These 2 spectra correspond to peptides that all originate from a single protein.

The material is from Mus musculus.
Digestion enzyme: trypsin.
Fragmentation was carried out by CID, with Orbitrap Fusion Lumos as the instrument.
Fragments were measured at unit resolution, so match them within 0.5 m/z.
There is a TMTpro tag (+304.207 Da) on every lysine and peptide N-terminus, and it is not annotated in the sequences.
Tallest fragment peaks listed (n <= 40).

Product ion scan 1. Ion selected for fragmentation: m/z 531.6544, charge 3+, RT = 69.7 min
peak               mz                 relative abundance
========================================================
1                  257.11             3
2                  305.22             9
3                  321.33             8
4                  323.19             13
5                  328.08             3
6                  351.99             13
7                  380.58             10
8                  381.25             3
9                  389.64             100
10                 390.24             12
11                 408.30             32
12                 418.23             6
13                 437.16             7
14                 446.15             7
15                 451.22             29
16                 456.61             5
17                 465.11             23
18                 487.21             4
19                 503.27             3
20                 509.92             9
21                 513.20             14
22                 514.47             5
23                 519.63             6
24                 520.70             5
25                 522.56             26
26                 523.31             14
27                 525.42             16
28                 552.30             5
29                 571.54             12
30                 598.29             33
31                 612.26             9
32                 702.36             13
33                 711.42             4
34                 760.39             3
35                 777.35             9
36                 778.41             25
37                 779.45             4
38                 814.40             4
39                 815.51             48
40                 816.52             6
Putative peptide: ATPQIPETK (99%)
Marked peaks: b4++ = 351.99; y4++ = 389.64; b5++ = 408.30; y5++ = 446.15; y1 = 451.22; y2 = 552.30; b4 = 702.36; y4-H2O = 760.39; y4 = 778.41; y4 13C = 779.45; b5 = 815.51; b5 13C = 816.52

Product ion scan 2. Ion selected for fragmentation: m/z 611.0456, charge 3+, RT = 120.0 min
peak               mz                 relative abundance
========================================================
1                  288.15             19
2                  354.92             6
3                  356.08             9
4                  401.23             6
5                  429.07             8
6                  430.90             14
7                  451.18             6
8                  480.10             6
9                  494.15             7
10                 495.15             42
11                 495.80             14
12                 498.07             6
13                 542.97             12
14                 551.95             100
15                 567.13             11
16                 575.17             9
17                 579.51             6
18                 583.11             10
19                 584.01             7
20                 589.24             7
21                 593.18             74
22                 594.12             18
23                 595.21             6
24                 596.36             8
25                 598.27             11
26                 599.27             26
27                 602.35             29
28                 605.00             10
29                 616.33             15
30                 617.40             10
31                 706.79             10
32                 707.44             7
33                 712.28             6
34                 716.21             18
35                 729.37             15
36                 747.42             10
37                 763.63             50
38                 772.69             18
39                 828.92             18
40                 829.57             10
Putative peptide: ELSILELLNTLLR (99%)
Marked peaks: y2 = 288.15; y3 = 401.23; b6++ = 495.15; y9++ or b7-H2O++ = 542.97; b7++ = 551.95; y5-H2O = 598.27; y5 = 616.33; b10++ = 716.21; y6 or b4-H2O = 729.37; b4 = 747.42; b11-H2O++ = 763.63; b11++ = 772.69; b12++ = 828.92

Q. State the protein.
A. Myb-binding protein 1A (Mybbp1a, Q7TPV4).

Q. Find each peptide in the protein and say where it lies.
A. ATPQIPETK (488-496), ELSILELLNTLLR (1079-1091).

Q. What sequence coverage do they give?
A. 22 of 1344 residues, which is 2%.